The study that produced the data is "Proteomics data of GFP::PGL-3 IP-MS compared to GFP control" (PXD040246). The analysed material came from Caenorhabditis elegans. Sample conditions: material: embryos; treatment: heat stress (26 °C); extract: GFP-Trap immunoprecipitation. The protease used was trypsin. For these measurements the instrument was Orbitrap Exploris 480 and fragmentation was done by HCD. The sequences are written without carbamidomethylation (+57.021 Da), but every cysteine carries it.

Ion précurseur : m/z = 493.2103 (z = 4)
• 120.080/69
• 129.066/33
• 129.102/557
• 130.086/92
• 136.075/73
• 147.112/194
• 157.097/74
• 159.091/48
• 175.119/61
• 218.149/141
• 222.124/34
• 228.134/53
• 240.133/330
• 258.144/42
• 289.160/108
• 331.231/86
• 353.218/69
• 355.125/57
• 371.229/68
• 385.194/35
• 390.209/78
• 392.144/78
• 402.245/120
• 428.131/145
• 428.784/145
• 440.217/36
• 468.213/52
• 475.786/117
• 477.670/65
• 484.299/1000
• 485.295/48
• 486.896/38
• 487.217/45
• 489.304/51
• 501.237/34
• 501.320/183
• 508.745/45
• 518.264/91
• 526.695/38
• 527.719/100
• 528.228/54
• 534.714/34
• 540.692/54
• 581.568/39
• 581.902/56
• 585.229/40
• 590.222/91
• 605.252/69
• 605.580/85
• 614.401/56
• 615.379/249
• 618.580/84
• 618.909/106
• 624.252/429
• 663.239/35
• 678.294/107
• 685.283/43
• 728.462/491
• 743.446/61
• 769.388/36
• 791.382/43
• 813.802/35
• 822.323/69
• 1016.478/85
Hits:
1) VGAVNCAEDPQLCQSQR + a calcium ion in place of two protons (+37.947 Da) (site open) (0.75)
2) anything else (0.25)
Measured neutral mass: 1968.812 Da
Peaks accounted for:
a2: 129.102
b2: 157.097
y1: 175.119
b3: 228.134
y3: 390.209
y4-NH3: 501.237
y8(2+): 508.745
y4: 518.264
y9(2+): 585.229
y5: 678.294
y11(2+): 685.283
y6: 791.382
y13-NH3(2+): 813.802
y13(2+): 822.323
y8: 1016.478